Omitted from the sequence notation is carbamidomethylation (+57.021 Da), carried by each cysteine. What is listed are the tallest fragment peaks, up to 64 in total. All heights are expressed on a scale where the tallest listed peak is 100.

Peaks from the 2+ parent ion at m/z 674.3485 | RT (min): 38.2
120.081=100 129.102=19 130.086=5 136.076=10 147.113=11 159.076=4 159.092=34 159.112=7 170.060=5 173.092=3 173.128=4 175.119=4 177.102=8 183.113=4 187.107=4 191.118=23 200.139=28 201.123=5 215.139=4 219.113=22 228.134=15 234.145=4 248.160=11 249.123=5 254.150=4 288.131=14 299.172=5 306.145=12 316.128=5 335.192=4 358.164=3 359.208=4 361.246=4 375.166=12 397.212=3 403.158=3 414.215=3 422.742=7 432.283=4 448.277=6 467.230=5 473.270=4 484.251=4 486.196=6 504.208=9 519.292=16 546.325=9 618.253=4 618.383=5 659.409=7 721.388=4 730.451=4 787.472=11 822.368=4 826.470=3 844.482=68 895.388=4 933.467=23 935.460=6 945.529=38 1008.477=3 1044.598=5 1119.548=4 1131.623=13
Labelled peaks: 147.113 y1 +K, 248.160 y2 +T, 361.246 y3 +I, 432.283 y4 +A, 546.325 y5 +N, 659.409 y6 +I, 730.451 y7 +A, 787.472 y8 +G, 844.482 y9 +G, 422.742 y9++, 945.529 y10 +T, 473.270 y10++, 403.158 b4, 504.208 b5 +T, 618.253 b7 +GG, 129.102 y1-H2O, 130.086 y1-NH3, 826.470 y9-H2O, 1131.623 y12-H2O, 486.196 b5-H2O, 375.166 a4, 159.076 int. TG, 200.139 int. IN-CO, 215.139 int. IT, 228.134 int. IN, 249.123 int. FT, 299.172 int. AIN, 306.145 int. GFT, 120.081 imm(F)
Match: (pyro)-QSGFTGGAINAITK [0.99]
Formula: C59H94N16O20; Calculated mass: 1346.6830 Da; Intensity explained: 61%; Bonds covered: 10 of 13; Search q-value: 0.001; Order not fixed by the main ion series: Q1-F4

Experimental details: Cleavage enzyme: trypsin. Instrument and fragmentation method: Q Exactive HF, HCD.